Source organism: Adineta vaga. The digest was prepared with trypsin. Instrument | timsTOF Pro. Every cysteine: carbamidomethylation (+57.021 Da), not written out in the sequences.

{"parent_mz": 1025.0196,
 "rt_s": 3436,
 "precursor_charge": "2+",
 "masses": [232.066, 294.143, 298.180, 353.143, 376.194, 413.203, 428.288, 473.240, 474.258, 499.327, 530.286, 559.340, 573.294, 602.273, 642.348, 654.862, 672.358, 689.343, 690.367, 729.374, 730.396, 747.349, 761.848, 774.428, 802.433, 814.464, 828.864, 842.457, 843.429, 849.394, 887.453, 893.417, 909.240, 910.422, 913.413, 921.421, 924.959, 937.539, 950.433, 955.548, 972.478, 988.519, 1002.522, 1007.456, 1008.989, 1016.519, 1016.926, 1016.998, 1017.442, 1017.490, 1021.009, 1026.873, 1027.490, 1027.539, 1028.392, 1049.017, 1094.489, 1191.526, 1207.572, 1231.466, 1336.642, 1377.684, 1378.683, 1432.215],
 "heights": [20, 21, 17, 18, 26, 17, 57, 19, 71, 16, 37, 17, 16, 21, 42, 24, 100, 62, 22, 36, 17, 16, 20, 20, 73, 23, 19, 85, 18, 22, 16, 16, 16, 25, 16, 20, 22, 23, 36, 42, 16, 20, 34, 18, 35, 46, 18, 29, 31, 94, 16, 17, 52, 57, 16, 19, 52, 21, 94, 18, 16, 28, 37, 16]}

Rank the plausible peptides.
SLKEDVGLLSGTNVMEGSGR
Confidence in the match: 99%

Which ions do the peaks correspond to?
376.194 (y4), 849.394 (y8), 950.433 (y9), 1007.456 (y10), 1094.489 (y11), 1207.572 (y12), 1377.684 (y14), 689.343 (y14++), 924.959 (y18++), 573.294 (b5), 672.358 (b6), 729.374 (b7), 842.457 (b8), 955.548 (b9), 937.539 (b9-H2O), 814.464 (a8), 1378.683 (y14 13C)

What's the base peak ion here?
The ion observed at m/z 672.358 is b6. It represents the first 6 residues (SLKEDV), charge 1+.

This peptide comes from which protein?
Calcium-transporting ATPase (B3G3X4), residues 242 to 261.

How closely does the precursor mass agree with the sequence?
The m/z calculates to 1025.0177, so the error is +1.9 ppm.